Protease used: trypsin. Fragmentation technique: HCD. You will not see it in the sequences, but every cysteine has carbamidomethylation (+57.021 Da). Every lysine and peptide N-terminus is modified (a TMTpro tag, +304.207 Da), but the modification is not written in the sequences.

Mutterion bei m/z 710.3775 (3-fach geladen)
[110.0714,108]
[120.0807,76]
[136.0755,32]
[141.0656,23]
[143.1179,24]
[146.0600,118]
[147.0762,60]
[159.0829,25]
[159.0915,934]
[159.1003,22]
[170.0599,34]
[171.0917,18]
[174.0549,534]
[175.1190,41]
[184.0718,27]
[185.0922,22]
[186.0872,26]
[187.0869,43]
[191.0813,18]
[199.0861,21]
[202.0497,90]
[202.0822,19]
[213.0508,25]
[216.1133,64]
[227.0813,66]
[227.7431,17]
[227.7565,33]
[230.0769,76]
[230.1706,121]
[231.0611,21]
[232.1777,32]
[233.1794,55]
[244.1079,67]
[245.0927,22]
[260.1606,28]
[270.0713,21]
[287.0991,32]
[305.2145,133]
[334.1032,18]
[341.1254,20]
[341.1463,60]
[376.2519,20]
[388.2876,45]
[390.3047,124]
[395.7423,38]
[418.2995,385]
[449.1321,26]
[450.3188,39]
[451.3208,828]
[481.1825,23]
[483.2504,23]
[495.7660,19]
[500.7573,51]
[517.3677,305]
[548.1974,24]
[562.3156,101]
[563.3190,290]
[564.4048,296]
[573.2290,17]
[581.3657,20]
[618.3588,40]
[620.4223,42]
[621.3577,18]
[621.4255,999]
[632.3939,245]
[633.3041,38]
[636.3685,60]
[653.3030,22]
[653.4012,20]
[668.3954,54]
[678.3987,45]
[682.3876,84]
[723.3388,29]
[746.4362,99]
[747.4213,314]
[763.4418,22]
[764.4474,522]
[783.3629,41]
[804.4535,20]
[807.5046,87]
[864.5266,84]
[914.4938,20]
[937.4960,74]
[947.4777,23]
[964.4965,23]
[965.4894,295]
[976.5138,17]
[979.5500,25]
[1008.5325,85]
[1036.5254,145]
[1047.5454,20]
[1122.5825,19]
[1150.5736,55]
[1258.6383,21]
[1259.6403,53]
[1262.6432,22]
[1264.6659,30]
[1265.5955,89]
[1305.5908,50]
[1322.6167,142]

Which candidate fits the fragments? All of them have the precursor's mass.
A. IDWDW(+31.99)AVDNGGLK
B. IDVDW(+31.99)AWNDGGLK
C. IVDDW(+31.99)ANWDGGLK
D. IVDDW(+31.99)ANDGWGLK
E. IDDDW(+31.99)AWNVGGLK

(D)
The b and y ion matches total 4 for A, 8 for B, 11 for C, 15 for D and 4 for E.

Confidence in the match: 90%
Assignments:
ion	m/z
y1+	451.32
y2+	564.40
y3+	621.43
y4+	807.50
y5+	864.53
y6+	979.55
b1+	418.30
b2+	517.37
b3+	632.39
b4+	747.42
b5+	965.49
b6+	1036.53
b7+	1150.57
b8+	1265.60
b9+	1322.62
y4-NH3++	395.74
b5-H2O+	947.48
b9-NH3+	1305.59
a1+	390.30
a5+	937.50
a6+	1008.53
a7+	1122.58
internal AN	186.09
internal ND-CO	202.08
internal GW-CO	216.11
internal ND	230.08
internal DD	231.06
internal GW	244.11
internal NDG	287.10
internal DW(+31.99)	334.10
internal DDW(+31.99)	449.13
internal VDDW(+31.99)	548.20
Imm-W	159.09
tag ion	305.21